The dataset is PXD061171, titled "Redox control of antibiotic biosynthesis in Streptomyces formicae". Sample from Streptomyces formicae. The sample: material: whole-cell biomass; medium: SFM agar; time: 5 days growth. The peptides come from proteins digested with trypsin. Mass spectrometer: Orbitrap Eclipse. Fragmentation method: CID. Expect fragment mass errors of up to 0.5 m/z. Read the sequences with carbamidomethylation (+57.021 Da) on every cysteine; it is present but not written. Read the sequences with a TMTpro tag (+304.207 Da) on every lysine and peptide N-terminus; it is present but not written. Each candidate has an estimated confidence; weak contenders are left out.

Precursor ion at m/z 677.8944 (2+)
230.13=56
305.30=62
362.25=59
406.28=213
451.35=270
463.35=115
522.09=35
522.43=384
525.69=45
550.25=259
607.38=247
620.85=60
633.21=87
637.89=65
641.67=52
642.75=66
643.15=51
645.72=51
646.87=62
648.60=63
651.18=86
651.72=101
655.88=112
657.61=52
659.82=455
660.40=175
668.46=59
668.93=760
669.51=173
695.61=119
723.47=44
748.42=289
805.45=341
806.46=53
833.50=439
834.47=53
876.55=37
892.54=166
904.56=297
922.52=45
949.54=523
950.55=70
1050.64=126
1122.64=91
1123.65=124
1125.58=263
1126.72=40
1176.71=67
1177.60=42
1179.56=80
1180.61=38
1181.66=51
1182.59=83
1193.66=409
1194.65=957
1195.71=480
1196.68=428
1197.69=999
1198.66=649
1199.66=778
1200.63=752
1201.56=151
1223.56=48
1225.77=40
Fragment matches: 451.35 = y1 +K, 522.43 = y2 +A, 748.42 = y4 +PE, 805.45 = y5 +G, 892.54 = y6 +S, 949.54 = y7 +G, 406.28 = b1 +T, 463.35 = b2 +G, 550.25 = b3 +S, 607.38 = b4 +G, 833.50 = b6 +PE, 904.56 = b7 +A, 876.55 = a7, 668.93 = p-H2O++, 806.46 = y5 13C, 834.47 = b6 13C, 950.55 = y7 13C
Possible identities:
* TGSGPEAK [0.99]
Theoretical neutral mass: 1353.7749 Da | Precursor mass error: -0.5 ppm | Backbone bonds with an ion: 6 of 7 | Species: Streptomyces formicae | Measured neutral mass: 1353.774 Da